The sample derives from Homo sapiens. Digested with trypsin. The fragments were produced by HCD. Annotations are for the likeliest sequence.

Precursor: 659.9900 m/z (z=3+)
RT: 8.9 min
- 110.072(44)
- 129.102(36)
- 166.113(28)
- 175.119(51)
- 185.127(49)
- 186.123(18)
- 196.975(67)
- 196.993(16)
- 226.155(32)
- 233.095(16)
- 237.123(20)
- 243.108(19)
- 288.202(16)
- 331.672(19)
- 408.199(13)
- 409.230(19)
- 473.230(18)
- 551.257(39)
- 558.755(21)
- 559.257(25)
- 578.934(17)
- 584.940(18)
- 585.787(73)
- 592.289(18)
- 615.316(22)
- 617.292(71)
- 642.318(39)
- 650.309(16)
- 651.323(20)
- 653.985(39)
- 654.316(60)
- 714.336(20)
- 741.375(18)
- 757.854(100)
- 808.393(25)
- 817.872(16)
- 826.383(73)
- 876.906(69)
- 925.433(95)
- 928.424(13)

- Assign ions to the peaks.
  175.119: y1, 166.113: y2^2+, 331.672: y5^2+, 473.230: y8^2+, 585.787: y10^2+, 650.309: y11^2+, 714.336: y12^2+, 757.854: y13^2+, 826.383: y14^2+, 551.257: y14^3+, 876.906: y15^2+, 584.940: y15^3+, 925.433: y16^2+, 617.292: y16^3+, 226.155: b2, 808.393: b7, 928.424: y8-17, 817.872: y14-17^2+, 653.985: precursor-18^3+, 654.316: precursor-17^3+, 110.072: imm. H

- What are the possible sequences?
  {"KPTHSQEPQGPEAMERR": "high"}